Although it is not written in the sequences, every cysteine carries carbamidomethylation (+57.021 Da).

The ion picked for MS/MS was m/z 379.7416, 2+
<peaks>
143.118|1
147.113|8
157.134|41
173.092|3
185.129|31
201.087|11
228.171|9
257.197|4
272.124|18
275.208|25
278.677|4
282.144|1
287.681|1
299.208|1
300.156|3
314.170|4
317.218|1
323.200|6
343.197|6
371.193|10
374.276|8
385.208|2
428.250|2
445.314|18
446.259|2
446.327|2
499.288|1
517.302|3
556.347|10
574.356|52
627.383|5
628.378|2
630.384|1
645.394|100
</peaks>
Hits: {"IAEAVKK": "confident"}
Monoisotopic mass: 757.4698 Da | Error: -1.5 ppm | Share of listed intensity explained: 95% | Cleavages seen: 6 of 6 | Measured neutral mass: 757.469 Da | Stretches of unproven order: none
Matched peaks: 147.113 -> y1 | 275.208 -> y2 | 374.276 -> y3 | 445.314 -> y4 | 574.356 -> y5 | 287.681 -> y5++ | 645.394 -> y6 | 323.200 -> y6++ | 185.129 -> b2 | 314.170 -> b3 | 385.208 -> b4 | 257.197 -> y2-H2O | 556.347 -> y5-H2O | 278.677 -> y5-H2O++ | 627.383 -> y6-H2O | 157.134 -> a2 | 173.092 -> AE-CO internal | 201.087 -> AE internal | 228.171 -> VK internal | 272.124 -> AEA internal | 282.144 -> EAV-H2O internal | 299.208 -> AVK internal | 300.156 -> EAV internal | 371.193 -> AEAV internal | 428.250 -> EAVK internal

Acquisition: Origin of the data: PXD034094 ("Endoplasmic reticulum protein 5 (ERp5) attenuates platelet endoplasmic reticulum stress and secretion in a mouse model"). The sample analysed here came from Mus musculus. Recorded for this sample: genotype: wild type; material: platelet releasate; treatment: thrombin 0.5 U/ml; time: 5 min; sex: male. Enzyme used for proteolysis: trypsin. Run on Q Exactive HF, fragmented with HCD.